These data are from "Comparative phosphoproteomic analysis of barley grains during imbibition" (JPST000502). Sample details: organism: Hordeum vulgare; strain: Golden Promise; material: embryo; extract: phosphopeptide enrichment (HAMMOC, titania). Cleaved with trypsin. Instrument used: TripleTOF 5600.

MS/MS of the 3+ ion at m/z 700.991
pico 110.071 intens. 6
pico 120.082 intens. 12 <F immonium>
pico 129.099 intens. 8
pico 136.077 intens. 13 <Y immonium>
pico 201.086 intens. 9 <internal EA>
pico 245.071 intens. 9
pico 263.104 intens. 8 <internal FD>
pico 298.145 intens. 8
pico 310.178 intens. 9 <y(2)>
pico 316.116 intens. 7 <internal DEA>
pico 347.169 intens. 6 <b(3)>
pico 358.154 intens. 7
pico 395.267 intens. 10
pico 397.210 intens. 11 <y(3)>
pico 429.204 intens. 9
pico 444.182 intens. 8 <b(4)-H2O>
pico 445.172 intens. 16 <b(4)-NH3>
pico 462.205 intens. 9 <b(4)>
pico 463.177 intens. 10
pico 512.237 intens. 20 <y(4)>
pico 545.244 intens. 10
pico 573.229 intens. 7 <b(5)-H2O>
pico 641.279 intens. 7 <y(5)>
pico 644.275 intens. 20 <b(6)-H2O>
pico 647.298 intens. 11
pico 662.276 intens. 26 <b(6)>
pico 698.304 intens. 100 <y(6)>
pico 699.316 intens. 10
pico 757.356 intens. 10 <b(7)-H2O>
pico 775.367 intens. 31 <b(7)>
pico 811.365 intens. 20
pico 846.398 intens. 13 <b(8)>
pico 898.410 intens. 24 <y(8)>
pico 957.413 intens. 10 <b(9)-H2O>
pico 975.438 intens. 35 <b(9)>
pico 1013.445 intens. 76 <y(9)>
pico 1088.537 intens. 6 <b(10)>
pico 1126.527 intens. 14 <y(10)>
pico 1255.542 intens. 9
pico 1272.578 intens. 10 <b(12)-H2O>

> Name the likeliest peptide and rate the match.
QAFDEAIAELDSLGEDSYK - confident

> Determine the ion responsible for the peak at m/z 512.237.
m/z 512.237 corresponds to y(4), i.e. the last 4 residues (DSYK), charge 1+.